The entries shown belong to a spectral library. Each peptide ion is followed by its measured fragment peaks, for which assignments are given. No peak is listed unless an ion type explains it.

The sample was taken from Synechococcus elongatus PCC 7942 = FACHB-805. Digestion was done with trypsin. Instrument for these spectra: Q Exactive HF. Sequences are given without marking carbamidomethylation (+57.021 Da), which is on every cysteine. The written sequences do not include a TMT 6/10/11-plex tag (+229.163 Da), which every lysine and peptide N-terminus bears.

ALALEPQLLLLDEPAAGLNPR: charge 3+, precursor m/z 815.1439
727.455=100 [b5]
226.119=59 [internal-PQ]
795.447=41 [y8]
230.170=37 [cleaved tag]
952.566=26 [b7]
598.413=22 [b4]
175.119=20 [y1]
1039.517=19 [y10]
485.329=19 [b3]
143.118=16 [internal-GL-CO]
924.491=16 [y9]
272.172=13 [y2]
339.203=13 [internal-PQL]
1152.601=12 [y11]
255.145=9 [y2-NH3]
414.292=8 [b2]
199.181=8 [internal-LL-CO]
1065.651=7 [b8]
556.320=6 [y5]
1265.684=6 [y12]
198.124=6 [internal-PQ-CO]
227.175=6 [internal-LL]
369.189=6 [y3-NH3]
301.207=6 [b1]
699.461=6 [a5]
158.093=5 [y1-NH3]
169.097=5 [internal-PA]
340.187=5 [internal-LEP]
229.119=4 [internal-LD]
201.123=4 [internal-LD-CO]
627.357=4 [y6]
245.077=4 [internal-DE]
386.215=4 [y3]
240.134=4 [internal-PAA]
171.113=4 [internal-GL]
698.395=4 [y7]
906.482=4 [y9-H2O]
141.102=3 [internal-PA-CO]
524.282=3 [internal-PAAGLN]
297.156=3 [internal-PAAG]
228.134=3 [internal-LN]
243.134=3 [internal-LE]
1378.770=3 [y13]
455.213=3 [internal-LDEP]
Confidence in the match: confident

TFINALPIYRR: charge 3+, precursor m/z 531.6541
705.414=100 [b4]
478.286=73 [b2]
175.119=66 [y1]
591.370=52 [b3]
776.450=40 [b5]
352.714=36 [y5++]
704.420=35 [y5]
331.218=22 [b1]
183.149=19 [internal-LP-CO]
230.170=15 [cleaved tag]
748.456=15 [a5]
120.081=13 [imm(F)]
211.144=12 [internal-LP]
158.092=11 [y1-NH3]
563.376=11 [a3]
112.087=11 [imm(R-NH3)]
677.418=10 [a4]
477.257=9 [y3-NH3]
450.292=8 [a2]
590.340=7 [y4-NH3]
136.076=7 [imm(Y)]
344.200=6 [y5-NH3++]
228.134=5 [internal-IN]
889.536=5 [b6]
494.283=5 [y3]
374.207=5 [internal-PIY]
320.172=5 [internal-YR]
303.223=4 [a1]
607.367=4 [y4]
157.108=4 [y1-H2O]
985.557=4 [y8-NH3]
200.139=4 [internal-IN-CO]
460.275=4 [b2-H2O]
186.087=3 [internal-NA]
299.171=3 [internal-INA]
409.256=3 [y6++]
800.477=3 [y6-NH3]
631.872=2 [y10++]
817.504=2 [y6]
375.201=2 [internal-FIN]
861.539=2 [a6]
313.208=2 [y2-H2O]
314.193=2 [y2-NH3]
1002.584=2 [y8]
558.338=1 [y9++]
444.775=1 [y7++]
1098.640=1 [y9-NH3]
Confidence in the match: probable

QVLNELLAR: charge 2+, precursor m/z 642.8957
175.119=100 [y1]
230.170=95 [cleaved tag]
813.467=62 [b5]
358.229=51 [b1]
457.297=34 [b2]
927.561=30 [y8]
684.424=28 [b4]
926.551=28 [b6]
472.324=26 [y4]
570.382=25 [b3]
158.093=23 [y1-NH3]
330.234=22 [a1]
828.494=18 [y7]
229.130=18 [y2-NH3]
246.156=16 [y2]
357.177=15 [internal-LNE]
244.093=13 [internal-NE]
785.472=11 [a5]
112.087=10 [imm(R-NH3)]
715.410=9 [y6]
429.302=9 [a2]
342.214=8 [y3-NH3]
1039.637=7 [b7]
228.135=7 [internal-LN]
470.261=6 [internal-LNEL]
634.380=6 [p-NH3++]
185.129=5 [internal-LA]
456.245=5 [internal-VLNE]
157.109=5 [y1-H2O]
898.556=5 [a6]
157.134=5 [internal-LA-CO]
601.367=5 [y5]
359.242=4 [y3]
698.383=4 [y6-NH3]
226.082=4 [internal-NE-H2O]
216.098=4 [internal-NE-CO]
327.203=4 [internal-VLN]
243.134=3 [internal-EL]
Confidence in the match: confident

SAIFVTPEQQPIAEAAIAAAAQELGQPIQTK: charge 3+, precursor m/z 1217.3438
815.519=100 [y5]
848.508=93 [b6]
1330.721=55 [b10]
747.460=55 [b5]
605.382=32 [y3]
376.276=29 [y1]
477.323=29 [y2]
1000.599=29 [y7]
411.224=26 [internal-PIAE]
230.170=25 [cleaved tag]
648.392=24 [b4]
501.324=24 [b3]
183.149=23 [internal-PI-CO]
483.220=23 [internal-PEQQ]
282.181=19 [internal-PIA]
211.144=18 [internal-PI]
1202.664=16 [b9]
482.261=15 [internal-PIAEA]
1113.683=14 [y8]
553.298=13 [internal-PIAEAA]
355.161=12 [internal-PEQ]
1074.604=11 [b8]
339.203=11 [internal-QPI]
272.124=9 [internal-AEA]
388.239=9 [b2]
943.576=8 [y6]
926.551=8 [y6-NH3]
258.108=7 [internal-EQ]
1242.724=6 [y9]
1441.826=6 [y11]
1370.784=6 [y10]
343.161=5 [internal-AEAA]
830.499=5 [b6-H2O]
1540.853=5 [b12]
588.355=5 [y3-NH3]
1512.864=5 [y12]
214.119=5 [internal-AAA]
200.103=5 [internal-AQ]
227.102=5 [internal-PE]
201.087=4 [internal-AE]
718.466=4 [y4]
693.355=4 [internal-PEQQPI]
317.203=4 [b1]
186.087=4 [internal-GQ]
329.146=4 [internal-AQE]
1353.755=4 [y10-NH3]
257.124=4 [internal-QQ]
473.329=4 [a3]
120.081=3 [imm(F)]
256.166=3 [internal-AAI]
1654.934=3 [y14]
587.372=3 [y3-H2O]
1583.895=3 [y13]
400.183=3 [internal-AAQE]
797.509=3 [y5-H2O]
798.497=3 [y5-NH3]
226.118=3 [internal-QP]
185.129=3 [internal-AI]
371.192=3 [internal-QEL]
1302.726=3 [a10]
285.156=3 [internal-AAAA]
327.203=3 [internal-AAIA]
1312.713=3 [b10-H2O]
353.182=3 [internal-QEL-H2O]
230.113=3 [internal-QT]
Confidence in the match: confident

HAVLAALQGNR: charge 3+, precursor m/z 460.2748
438.266=100 [b2]
537.335=97 [b3]
230.170=66 [cleaved tag]
367.229=62 [b1]
175.119=47 [y1]
729.400=40 [y7]
474.242=40 [y4]
658.364=35 [y6]
587.326=33 [y5]
325.713=32 [b4++]
269.171=30 [b3++]
346.183=26 [y3]
650.418=25 [b4]
457.216=21 [y4-NH3]
157.134=18 [internal-LA-CO]
721.456=17 [b5]
158.093=17 [y1-NH3]
110.072=16 [imm(H)]
219.637=16 [b2++]
842.485=13 [y8]
509.340=13 [a3]
361.232=11 [b5++]
112.087=11 [imm(R-NH3)]
792.493=10 [b6]
185.129=10 [internal-LA]
410.272=9 [a2]
184.118=9 [b1++]
339.235=8 [a1]
242.150=7 [internal-LQ]
329.156=6 [y3-NH3]
456.231=6 [y4-H2O]
256.166=6 [internal-LAA]
272.135=6 [y2-NH3]
172.072=4 [internal-GN]
Confidence in the match: confident

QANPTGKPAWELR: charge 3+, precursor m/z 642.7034
230.170=100 [cleaved tag]
175.119=82 [y1]
288.203=57 [y2]
543.309=34 [b3]
358.229=31 [b1]
771.415=25 [y6]
578.349=21 [b7++]
158.093=18 [y1-NH3]
429.266=17 [b2]
526.287=16 [b3-NH3]
819.954=15 [b11++]
330.234=15 [a1]
692.402=15 [y10++]
112.087=12 [imm(R-NH3)]
662.394=12 [b9++]
159.092=11 [imm(W)]
784.943=10 [y12++]
271.177=9 [y2-NH3]
1383.795=7 [y10]
515.315=7 [a3]
401.271=6 [a2]
484.219=6 [internal-PAWE]
749.420=6 [y11++]
755.431=6 [b10++]
157.109=5 [y1-H2O]
1185.694=5 [y8]
613.389=5 [internal-PTGK]
Confidence in the match: confident